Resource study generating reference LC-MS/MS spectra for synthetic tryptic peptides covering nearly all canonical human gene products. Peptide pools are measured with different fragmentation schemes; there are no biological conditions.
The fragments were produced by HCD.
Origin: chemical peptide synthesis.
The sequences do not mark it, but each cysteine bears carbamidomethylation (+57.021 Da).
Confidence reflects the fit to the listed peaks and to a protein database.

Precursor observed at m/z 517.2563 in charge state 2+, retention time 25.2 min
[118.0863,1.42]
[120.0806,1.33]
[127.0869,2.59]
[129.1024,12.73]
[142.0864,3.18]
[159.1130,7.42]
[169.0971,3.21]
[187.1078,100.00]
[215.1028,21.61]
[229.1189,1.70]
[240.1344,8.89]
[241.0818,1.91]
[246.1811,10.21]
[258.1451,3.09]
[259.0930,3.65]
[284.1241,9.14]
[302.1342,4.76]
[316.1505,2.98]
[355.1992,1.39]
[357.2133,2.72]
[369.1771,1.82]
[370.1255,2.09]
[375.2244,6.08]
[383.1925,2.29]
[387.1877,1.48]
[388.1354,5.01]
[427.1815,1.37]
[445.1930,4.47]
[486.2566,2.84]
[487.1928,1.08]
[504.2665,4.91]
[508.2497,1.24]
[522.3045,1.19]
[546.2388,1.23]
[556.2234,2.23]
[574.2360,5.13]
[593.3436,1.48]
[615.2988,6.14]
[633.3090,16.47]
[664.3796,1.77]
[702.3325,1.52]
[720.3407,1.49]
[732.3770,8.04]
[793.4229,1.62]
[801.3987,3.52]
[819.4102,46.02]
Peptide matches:
1) DVSVEEEKV (0.99)
PTMs: none; Monoisotopic mass: 1032.4975 Da; Error: +0.5 ppm; Explained intensity: 85%
Fragment ions:
[118.0863,1.42] = y1
[120.0806,1.33] = ?
[127.0869,2.59] = ?
[129.1024,12.73] = ?
[142.0864,3.18] = ?
[159.1130,7.42] = ?
[169.0971,3.21] = ?
[187.1078,100.00] = a2
[215.1028,21.61] = b2
[229.1189,1.70] = int VE
[240.1344,8.89] = int EK-18
[241.0818,1.91] = int EE-18
[246.1811,10.21] = y2
[258.1451,3.09] = int EK
[259.0930,3.65] = int EE
[284.1241,9.14] = b3-18
[302.1342,4.76] = b3
[316.1505,2.98] = int SVE
[355.1992,1.39] = ?
[357.2133,2.72] = y3-18
[369.1771,1.82] = int EEK-18
[370.1255,2.09] = int EEE-18
[375.2244,6.08] = y3
[383.1925,2.29] = b4-18
[387.1877,1.48] = int EEK
[388.1354,5.01] = int EEE
[427.1815,1.37] = ?
[445.1930,4.47] = int SVEE
[486.2566,2.84] = y4-18
[487.1928,1.08] = ?
[504.2665,4.91] = y4
[508.2497,1.24] = parent-18^2+
[522.3045,1.19] = ?
[546.2388,1.23] = ?
[556.2234,2.23] = ?
[574.2360,5.13] = ?
[593.3436,1.48] = ?
[615.2988,6.14] = y5-18
[633.3090,16.47] = y5
[664.3796,1.77] = ?
[702.3325,1.52] = ?
[720.3407,1.49] = ?
[732.3770,8.04] = y6
[793.4229,1.62] = ?
[801.3987,3.52] = y7-18
[819.4102,46.02] = y7